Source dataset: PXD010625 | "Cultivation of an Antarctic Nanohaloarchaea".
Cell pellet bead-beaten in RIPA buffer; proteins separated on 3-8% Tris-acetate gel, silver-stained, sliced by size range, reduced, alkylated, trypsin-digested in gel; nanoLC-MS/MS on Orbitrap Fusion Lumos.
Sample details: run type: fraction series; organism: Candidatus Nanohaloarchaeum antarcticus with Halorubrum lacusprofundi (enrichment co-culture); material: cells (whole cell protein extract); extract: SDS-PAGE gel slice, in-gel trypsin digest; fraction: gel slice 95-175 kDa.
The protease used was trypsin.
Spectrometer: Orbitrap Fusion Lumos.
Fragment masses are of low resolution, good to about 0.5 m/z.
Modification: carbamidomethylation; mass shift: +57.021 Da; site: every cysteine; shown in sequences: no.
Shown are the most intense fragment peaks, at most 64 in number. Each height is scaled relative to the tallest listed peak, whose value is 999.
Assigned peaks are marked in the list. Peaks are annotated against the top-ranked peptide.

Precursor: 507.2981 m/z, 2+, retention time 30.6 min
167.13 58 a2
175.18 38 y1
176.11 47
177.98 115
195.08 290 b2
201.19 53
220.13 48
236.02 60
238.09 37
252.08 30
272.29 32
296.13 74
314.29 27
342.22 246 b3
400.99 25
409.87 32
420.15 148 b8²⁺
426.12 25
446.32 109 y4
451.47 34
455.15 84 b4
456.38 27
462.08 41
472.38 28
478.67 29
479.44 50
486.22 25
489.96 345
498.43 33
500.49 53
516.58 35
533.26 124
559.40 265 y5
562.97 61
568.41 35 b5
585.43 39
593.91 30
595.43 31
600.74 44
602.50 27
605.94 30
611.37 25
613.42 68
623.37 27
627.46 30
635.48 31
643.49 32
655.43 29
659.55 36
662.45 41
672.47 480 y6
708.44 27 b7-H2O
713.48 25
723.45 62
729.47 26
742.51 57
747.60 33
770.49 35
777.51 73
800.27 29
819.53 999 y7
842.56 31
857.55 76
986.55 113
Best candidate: GHFLLSAIR
Probability: 99%
Modified residues: none; Chemical formula: C47H76N14O11; Intensity explained: 52%; Order taken from the database: G1-H2, S6-I8